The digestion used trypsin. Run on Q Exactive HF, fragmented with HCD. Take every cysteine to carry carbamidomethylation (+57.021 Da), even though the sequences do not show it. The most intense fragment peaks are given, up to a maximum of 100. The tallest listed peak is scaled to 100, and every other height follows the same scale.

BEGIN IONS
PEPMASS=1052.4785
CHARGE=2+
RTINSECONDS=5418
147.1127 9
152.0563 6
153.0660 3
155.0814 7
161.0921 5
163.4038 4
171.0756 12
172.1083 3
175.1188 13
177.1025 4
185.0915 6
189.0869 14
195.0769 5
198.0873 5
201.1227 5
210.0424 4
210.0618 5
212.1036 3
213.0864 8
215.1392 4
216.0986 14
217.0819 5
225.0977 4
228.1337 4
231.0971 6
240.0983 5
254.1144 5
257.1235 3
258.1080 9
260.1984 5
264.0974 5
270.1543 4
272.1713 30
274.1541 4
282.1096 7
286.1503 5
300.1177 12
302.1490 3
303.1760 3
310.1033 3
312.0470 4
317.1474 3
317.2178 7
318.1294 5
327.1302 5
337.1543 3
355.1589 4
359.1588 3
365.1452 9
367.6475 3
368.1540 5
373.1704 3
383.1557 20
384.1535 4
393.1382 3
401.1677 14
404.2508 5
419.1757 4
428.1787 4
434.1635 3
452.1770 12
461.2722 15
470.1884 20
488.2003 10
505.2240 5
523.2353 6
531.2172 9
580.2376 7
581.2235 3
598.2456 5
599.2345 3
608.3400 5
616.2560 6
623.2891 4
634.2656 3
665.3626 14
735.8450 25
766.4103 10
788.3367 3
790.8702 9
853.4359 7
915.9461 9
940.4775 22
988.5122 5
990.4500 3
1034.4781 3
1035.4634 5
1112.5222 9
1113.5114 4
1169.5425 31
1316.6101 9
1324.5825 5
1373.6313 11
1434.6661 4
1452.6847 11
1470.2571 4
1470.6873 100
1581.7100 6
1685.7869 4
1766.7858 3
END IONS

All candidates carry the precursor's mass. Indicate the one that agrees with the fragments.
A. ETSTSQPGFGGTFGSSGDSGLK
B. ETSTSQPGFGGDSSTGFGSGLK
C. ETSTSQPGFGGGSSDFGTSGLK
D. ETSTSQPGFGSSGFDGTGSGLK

Answer: B
Matched b and y ion counts: 16 for A, 22 for B, 16 for C and 17 for D.

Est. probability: 0.99
Peaks accounted for:
y1: 147.1127
internal PG: 155.0814
internal TS-CO: 161.0921
internal TS-H2O: 171.0756
internal TS: 189.0869
internal SQ-H2O: 198.0873
b2-H2O: 213.0864
internal SQ: 216.0986
b2: 231.0971
y2: 260.1984
b3-H2O: 300.1177
internal PGF: 302.1490
internal TSQ: 317.1474
y3: 317.2178
b3: 318.1294
b4-H2O: 401.1677
y4: 404.2508
b4: 419.1757
y5: 461.2722
b5-H2O: 488.2003
internal PGFGGD: 531.2172
y6: 608.3400
b6-H2O: 616.2560
b6: 634.2656
y7: 665.3626
y16++: 735.8450
y8: 766.4103
b8: 788.3367
y17-H2O++: 790.8702
y9: 853.4359
y10: 940.4775
y12: 1112.5222
y13: 1169.5425
y14: 1316.6101
y15: 1373.6313
y16-H2O: 1452.6847
y16: 1470.6873
y17-NH3: 1581.7100
y18: 1685.7869